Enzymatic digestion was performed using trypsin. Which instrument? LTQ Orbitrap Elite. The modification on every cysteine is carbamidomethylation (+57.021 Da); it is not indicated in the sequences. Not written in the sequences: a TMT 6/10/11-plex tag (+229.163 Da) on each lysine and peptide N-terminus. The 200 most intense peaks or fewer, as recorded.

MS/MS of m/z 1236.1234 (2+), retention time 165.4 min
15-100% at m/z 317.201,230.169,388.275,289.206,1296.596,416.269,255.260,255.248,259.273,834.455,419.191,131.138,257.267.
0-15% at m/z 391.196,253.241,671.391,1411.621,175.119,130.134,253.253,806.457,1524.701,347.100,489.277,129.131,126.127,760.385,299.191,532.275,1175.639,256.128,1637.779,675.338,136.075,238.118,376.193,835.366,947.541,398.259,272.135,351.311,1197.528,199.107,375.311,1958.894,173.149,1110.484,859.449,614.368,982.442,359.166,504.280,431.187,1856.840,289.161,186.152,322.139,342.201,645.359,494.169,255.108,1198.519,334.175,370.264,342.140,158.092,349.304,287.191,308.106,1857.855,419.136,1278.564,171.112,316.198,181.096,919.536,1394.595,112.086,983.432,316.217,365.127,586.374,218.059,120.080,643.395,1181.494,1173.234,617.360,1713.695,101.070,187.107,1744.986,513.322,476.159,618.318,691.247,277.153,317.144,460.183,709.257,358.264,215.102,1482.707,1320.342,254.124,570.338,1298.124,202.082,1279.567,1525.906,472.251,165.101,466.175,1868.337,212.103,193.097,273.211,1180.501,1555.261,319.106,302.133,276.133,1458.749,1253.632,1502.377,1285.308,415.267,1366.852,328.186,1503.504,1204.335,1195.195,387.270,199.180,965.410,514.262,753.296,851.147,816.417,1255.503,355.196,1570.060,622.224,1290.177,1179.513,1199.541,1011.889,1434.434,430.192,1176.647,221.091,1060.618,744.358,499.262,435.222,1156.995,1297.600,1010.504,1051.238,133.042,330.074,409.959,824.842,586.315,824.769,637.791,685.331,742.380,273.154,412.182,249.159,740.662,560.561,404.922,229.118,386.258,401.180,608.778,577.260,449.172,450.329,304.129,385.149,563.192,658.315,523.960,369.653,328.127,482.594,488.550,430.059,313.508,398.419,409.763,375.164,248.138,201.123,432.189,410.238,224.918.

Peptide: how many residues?
A total of 20 residues.

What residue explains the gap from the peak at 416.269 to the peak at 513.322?
A gap of 97.053 fits proline (P), residue mass 97.053.

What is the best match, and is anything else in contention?
SVPTGYILDVSQFCGEISNR
Estimated confidence: 99%

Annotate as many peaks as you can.
m/z 101.070: imm. Q
m/z 112.086: imm. R-NH3
m/z 120.080: imm. F
m/z 126.127: reporter
m/z 129.131: reporter
m/z 130.134: reporter
m/z 131.138: reporter
m/z 133.042: imm. C(cam)
m/z 136.075: imm. Y
m/z 158.092: y1-NH3+
m/z 171.112: int. PT-CO
m/z 175.119: y1+
m/z 181.096: int. PT-H2O
m/z 187.107: int. VS
m/z 193.097: int. GY-CO
m/z 199.107: int. PT
m/z 201.123: int. IS
m/z 202.082: int. SN
m/z 215.102: int. DV
m/z 218.059: int. CG
m/z 221.091: int. GY
m/z 229.118: int. LD
m/z 230.169: cleaved tag
m/z 238.118: int. PTG-H2O
m/z 248.138: int. QF-CO
m/z 249.159: int. YI-CO
m/z 256.128: int. PTG
m/z 272.135: y2-NH3+
m/z 276.133: int. QF
m/z 277.153: int. YI
m/z 289.161: y2+
m/z 289.206: a1+
m/z 302.133: int. DVS
m/z 304.129: int. TGY-H2O
m/z 308.106: int. FC
m/z 317.201: b1+
m/z 322.139: int. TGY
m/z 328.186: int. LDV
m/z 334.175: int. GYI
m/z 342.201: int. ILD
m/z 347.100: int. CGE
m/z 355.196: int. VPTG
m/z 359.166: y3-NH3+
m/z 365.127: int. FCG
m/z 376.193: y3+
m/z 388.275: a2+
m/z 398.259: b2-H2O+
m/z 416.269: b2+
m/z 419.191: int. PTGY
m/z 430.192: int. DVSQ
m/z 435.222: int. TGYI
m/z 460.183: int. CGEI
m/z 472.251: y4-NH3+
m/z 489.277: y4+
m/z 494.169: int. FCGE
m/z 513.322: b3+
m/z 532.275: int. PTGYI
m/z 586.374: a4+
m/z 614.368: b4+
m/z 618.318: y5+
m/z 643.395: a5+
m/z 645.359: int. PTGYIL
m/z 658.315: y6-NH3+
m/z 671.391: b5+
m/z 675.338: y6+
m/z 806.457: a6+
m/z 834.455: b6+
m/z 835.366: y7+
m/z 919.536: a7+
m/z 947.541: b7+
m/z 965.410: y8-NH3+
m/z 982.442: y8+
m/z 1060.618: b8+
m/z 1110.484: y9+
m/z 1175.639: b9+
m/z 1176.647: b9+ iso1
m/z 1179.513: y10-H2O+
m/z 1180.501: y10-NH3+
m/z 1197.528: y10+
m/z 1296.596: y11+
m/z 1297.600: y11+ iso1
m/z 1394.595: y12-NH3+
m/z 1411.621: y12+
m/z 1524.701: y13+
m/z 1637.779: y14+

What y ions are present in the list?
y1, y2, y3, y4, y5, y6, y7, y8, y9, y10, y11, y12, y13 and y14.

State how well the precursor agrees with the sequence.
The m/z calculates to 1236.1255, so the error is -1.7 ppm.

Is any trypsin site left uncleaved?
None.